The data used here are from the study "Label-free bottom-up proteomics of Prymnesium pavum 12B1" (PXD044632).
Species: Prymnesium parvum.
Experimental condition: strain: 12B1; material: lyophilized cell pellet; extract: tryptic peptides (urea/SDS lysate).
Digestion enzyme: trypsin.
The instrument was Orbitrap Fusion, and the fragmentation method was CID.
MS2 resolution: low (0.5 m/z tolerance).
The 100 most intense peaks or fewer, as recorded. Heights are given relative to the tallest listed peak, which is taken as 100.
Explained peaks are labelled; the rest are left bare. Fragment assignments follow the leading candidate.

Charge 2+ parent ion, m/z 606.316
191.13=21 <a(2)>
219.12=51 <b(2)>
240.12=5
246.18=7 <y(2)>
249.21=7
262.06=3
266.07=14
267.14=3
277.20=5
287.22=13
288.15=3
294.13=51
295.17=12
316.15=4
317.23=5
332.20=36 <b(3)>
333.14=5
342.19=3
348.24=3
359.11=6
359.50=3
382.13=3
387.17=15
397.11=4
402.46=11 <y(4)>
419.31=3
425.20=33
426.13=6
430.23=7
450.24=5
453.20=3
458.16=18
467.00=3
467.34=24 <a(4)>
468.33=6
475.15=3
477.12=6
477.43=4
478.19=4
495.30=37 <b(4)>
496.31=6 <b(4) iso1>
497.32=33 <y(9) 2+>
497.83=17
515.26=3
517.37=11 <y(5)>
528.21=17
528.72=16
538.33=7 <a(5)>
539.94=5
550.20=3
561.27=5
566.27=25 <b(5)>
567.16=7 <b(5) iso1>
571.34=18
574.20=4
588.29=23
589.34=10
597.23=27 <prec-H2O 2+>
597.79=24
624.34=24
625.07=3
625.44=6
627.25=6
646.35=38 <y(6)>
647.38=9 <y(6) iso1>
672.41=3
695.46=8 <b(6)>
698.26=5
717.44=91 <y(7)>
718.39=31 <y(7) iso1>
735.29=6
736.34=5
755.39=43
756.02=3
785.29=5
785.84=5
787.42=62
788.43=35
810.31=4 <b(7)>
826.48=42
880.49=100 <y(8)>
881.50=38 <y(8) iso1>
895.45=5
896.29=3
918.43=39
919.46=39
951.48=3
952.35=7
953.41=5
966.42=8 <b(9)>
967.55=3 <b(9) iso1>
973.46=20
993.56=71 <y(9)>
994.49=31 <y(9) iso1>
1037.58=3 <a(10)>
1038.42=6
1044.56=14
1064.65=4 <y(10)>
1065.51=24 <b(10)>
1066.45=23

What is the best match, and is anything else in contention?
FALYAEDGVVK
Confidence: 99%